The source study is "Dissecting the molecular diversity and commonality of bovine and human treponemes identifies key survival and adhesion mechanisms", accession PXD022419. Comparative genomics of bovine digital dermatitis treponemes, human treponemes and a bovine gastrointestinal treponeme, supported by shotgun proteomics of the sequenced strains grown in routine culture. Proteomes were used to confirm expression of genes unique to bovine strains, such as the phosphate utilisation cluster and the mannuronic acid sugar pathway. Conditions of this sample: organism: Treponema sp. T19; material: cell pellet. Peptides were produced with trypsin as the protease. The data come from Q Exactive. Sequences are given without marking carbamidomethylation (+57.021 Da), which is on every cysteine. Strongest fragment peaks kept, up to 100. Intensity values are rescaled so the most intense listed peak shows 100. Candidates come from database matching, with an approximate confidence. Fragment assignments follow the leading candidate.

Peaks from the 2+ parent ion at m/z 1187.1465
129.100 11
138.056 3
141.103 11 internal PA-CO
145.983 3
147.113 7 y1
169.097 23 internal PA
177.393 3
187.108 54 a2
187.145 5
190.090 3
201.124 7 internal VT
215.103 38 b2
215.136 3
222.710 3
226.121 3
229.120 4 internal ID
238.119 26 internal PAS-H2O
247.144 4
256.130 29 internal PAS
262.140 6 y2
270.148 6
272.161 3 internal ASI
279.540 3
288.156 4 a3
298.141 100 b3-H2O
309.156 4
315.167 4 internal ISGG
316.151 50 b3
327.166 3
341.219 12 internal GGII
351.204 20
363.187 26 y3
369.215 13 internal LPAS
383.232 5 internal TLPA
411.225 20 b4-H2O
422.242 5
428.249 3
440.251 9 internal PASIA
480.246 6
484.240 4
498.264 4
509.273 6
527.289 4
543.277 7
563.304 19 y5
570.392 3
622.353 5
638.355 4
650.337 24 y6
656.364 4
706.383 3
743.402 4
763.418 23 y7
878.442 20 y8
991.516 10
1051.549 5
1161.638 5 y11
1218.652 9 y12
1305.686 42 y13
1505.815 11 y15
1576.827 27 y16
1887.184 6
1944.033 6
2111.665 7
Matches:
* DVTLPASIASISGGIIDLSSITDK: 99%
Error: +4.1 ppm | Matched intensity: 78% | Bonds covered: 14 of 23 | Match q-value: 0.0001 | Protein: Leucine-rich repeat domain-containing protein (FUT82_14600, A0AAE6IW83) | Position in protein: 301-324 | Observed mass: 2372.278 Da | Residues the ladder does not order: D1-V2, L4-I8, S10-I11, G14-I16, S20-I21